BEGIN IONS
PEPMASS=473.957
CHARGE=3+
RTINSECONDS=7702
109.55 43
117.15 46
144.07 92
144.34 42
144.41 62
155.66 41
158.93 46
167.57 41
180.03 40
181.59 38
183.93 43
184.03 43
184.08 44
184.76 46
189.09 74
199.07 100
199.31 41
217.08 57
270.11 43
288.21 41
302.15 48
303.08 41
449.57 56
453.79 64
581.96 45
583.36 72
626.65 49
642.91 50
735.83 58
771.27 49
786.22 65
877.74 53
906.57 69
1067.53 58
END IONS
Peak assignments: 583.36: y5, 906.57: y8 +PLL, 453.79: y8^2, 217.08: b2 +DT, 199.07: b2-18, 270.11: b3-18, 189.09: a2
Match: DTAIIPLLHSVLK (prob. 90%)
PTMs: none
Calculated monoisotopic mass: 1418.8497 Da
Bonds covered: 3 of 12
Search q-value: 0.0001
Protein match: Cytochrome P450, family 2, subfamily Y, polypeptide 3 (LOC115575969, A0A671WT51)
Residues: 416-428
Species: Sparus aurata
Neutral mass: 1418.849 Da
Stretches of unproven order: D1-T2, A3-I5, P6-L8, H9-K13

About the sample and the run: Sample organism: Sparus aurata. Conditions of this sample: material: liver; trial: net handling; time: 45 days. The enzyme used for digestion was trypsin. MS instrument: Q Exactive.